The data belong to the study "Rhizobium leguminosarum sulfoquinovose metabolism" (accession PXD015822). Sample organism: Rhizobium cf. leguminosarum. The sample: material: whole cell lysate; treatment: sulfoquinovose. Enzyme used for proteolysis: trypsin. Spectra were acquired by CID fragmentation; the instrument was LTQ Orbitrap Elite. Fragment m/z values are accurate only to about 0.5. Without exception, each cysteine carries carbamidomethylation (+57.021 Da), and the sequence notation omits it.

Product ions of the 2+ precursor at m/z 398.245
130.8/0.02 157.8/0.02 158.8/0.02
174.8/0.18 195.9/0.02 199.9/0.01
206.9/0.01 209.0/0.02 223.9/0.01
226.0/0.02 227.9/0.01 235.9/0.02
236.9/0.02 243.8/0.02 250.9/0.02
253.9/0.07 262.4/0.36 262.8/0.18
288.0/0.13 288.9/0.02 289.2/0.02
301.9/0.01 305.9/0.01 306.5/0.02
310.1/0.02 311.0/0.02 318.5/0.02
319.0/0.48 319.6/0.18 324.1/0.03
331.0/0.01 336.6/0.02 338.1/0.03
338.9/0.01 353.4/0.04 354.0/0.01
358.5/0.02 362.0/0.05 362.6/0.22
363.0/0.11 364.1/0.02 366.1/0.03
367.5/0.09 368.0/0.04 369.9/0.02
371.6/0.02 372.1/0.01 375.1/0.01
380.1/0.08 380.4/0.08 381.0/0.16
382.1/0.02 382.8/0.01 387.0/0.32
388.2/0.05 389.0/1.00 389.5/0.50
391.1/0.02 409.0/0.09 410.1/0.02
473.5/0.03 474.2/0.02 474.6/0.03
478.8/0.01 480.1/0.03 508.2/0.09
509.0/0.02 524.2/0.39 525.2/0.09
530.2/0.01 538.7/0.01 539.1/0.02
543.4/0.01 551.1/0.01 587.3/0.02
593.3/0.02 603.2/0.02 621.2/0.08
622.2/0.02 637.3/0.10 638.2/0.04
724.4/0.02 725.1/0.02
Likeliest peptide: ASLHVIR
Confidence in the match: 0.98
PTMs: none | Formula: C35H62N12O9 | Monoisotopic mass: 794.4763 Da | Explained intensity: 64% | Cleavages seen: 6 of 6 | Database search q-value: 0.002 | Measured neutral mass: 794.475 Da | Order not shown by the fragments: none
What each peak is: 389.0 is p-H2O^2, 319.0 is y5^2, 524.2 is y4, 262.4 is y4^2, 387.0 is y3, 362.6 is y6^2, 174.8 is y1, 381.0 is a4, 288.0 is y2, 637.3 is y5, 525.2 is y4 M+1, 508.2 is b5, 409.0 is b4, 621.2 is b6, 253.9 is b3-H2O, 388.2 is y3 M+1, 638.2 is y5 M+1, 480.1 is a5, 622.2 is b6 M+1, 410.1 is b4 M+1, 724.4 is y6, 158.8 is b2, 603.2 is b6-H2O, 509.0 is b5 M+1